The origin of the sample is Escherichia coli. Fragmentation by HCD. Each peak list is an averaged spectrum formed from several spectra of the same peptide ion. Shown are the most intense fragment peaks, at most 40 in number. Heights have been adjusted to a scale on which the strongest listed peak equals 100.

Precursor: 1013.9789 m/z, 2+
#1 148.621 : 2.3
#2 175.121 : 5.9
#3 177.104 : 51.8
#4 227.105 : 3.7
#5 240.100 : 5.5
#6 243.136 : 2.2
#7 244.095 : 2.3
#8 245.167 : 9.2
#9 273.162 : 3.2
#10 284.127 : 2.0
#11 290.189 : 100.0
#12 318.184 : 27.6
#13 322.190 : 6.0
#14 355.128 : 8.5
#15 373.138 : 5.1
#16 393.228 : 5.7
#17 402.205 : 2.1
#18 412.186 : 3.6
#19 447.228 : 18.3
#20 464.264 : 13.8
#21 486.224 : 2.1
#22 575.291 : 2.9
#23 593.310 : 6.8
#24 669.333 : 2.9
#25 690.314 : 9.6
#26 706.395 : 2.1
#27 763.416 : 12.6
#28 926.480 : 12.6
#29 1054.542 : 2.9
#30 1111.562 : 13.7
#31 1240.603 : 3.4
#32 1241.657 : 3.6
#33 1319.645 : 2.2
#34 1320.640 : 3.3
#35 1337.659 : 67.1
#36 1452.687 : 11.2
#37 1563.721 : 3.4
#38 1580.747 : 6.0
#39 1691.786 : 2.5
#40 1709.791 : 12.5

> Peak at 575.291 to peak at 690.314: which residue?
The difference is 115.023, which corresponds to aspartate (D), residue mass 115.027.

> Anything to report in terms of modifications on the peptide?
Yes. To be listed: carbamidomethylation on the N-terminus.

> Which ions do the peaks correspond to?
y1 at 175.12, y2 at 322.19, y3 at 393.23, y4 at 464.26, y5 at 593.31, y6 at 706.40, y7 at 763.42, y8 at 926.48, y9 at 1054.54, y10 at 1111.56, y11 at 1240.60, y12 at 1337.66, y12++ at 669.33, y13 at 1452.69, y14 at 1580.75, y15 at 1709.79, b2 at 318.18, b3 at 447.23, b4 at 575.29, b5 at 690.31, b13 at 1563.72, y12-H2O at 1319.65, y12-NH3 at 1320.64, y15-H2O at 1691.79, a1 at 177.10, a2 at 290.19, internal PE at 227.11, internal IE at 243.14, internal QD at 244.10, internal PEG at 284.13, internal EQD-H2O at 355.13, internal EQD at 373.14, internal PEGQ at 412.19, internal IEQD at 486.22

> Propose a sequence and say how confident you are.
(cam)-FIEQDPEGQYGLEAAFR
ID confidence: almost certain

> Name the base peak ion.
m/z 290.189 is a2: the first 2 residues (FI), charge 1+, minus CO.

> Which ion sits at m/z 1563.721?
Peak m/z 1563.721 -> b13: the first 13 residues (FIEQDPEGQYGLE), charge 1+.

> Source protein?
DNA-directed RNA polymerase subunit beta (rpoB, P0A8V2), residues 38 to 54.

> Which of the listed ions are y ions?
y1, y2, y3, y4, y5, y6, y7, y8, y9, y10, y11, y12, y13, y14 and y15.